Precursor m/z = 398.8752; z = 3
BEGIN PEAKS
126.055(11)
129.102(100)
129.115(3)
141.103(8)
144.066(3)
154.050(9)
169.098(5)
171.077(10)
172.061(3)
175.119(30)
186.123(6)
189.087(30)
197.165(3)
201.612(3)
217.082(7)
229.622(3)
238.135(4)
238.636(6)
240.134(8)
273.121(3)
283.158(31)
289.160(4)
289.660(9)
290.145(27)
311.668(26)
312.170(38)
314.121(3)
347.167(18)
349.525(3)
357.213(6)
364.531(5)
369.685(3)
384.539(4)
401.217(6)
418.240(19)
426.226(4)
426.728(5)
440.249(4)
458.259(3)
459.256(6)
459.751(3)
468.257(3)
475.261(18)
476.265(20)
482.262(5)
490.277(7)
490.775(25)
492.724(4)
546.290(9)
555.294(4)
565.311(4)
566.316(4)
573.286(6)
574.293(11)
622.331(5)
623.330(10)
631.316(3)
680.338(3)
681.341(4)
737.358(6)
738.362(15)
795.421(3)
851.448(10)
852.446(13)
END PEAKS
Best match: SEKLDFK(+57.02)DR
Estimated probability: 55%
Alternative assignments: SEKLDFKD(+57.02)R (20%); something else (25%)
The fragments leave the site open.
Ions assigned for the leading candidate:
R immonium	129.12
y1	175.12
a2	189.09
b2	217.08
y3-NH3++	229.62
y3++	238.14
y2-NH3	273.12
y2	290.15
y4++	311.67
KLD internal	357.21
b4-H2O	440.25
b4	458.26
y3	475.26
b5	573.29
y4	622.33
y5	737.36

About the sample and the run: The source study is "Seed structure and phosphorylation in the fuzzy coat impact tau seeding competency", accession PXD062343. The sample derives from Homo sapiens. The study asks how tau filament core structure and phosphorylation of the disordered fuzzy coat affect tau seeding in primary neurons and mice. For the proteomics part, tau was phosphorylated in vitro with single kinases (CK1 delta, GSK3 beta, SAPK4) or a combination of all three. Excised gel bands were analysed by LC-MS/MS to map phosphorylation sites against untreated tau, with one run per treatment. The sample: treatment: GSK3 beta kinase. The digesting enzyme was trypsin. Peptides were fragmented with HCD and the spectra were recorded on Orbitrap Exploris 480.